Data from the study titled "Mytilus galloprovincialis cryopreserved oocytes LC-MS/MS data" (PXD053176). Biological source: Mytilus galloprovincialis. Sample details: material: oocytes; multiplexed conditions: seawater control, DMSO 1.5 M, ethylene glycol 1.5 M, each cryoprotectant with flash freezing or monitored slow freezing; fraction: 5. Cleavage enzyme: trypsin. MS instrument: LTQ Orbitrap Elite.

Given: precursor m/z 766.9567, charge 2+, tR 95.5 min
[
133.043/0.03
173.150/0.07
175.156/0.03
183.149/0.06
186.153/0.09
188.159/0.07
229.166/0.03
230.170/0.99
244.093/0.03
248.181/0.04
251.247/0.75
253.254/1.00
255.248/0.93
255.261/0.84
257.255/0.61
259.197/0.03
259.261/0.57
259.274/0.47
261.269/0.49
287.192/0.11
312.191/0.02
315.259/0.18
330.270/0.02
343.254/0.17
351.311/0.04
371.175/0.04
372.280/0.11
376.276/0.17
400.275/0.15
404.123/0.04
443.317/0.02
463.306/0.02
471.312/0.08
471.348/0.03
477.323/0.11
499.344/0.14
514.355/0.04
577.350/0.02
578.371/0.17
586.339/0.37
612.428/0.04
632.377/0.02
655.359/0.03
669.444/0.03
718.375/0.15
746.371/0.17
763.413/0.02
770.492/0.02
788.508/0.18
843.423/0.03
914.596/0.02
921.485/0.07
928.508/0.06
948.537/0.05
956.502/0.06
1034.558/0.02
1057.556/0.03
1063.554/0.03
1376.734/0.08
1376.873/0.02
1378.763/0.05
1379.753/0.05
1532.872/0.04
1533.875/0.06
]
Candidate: (+229.16)-GIVIGTGENSK(+229.16)
Estimated probability: 90%
Not ruled out: none close
Molecular formula: C61[13C]8H119N15[15N]2O21
Monoisotopic mass: 1531.8976 Da
Explained intensity: 19%
Bond coverage: 9 of 10
Organism: Mytilus galloprovincialis
Stretches of unproven order: G7-E8
Annotated peaks:
- 230.170: whole tag
- 259.197: a1
- 287.192: b1
- 372.280: a2
- 376.276: y1
- 400.275: b2
- 463.306: y2
- 471.348: a3
- 499.344: b3
- 577.350: y3
- 612.428: b4
- 669.444: b5
- 763.413: y5
- 770.492: b6
- 921.485: y7
- 1034.558: y8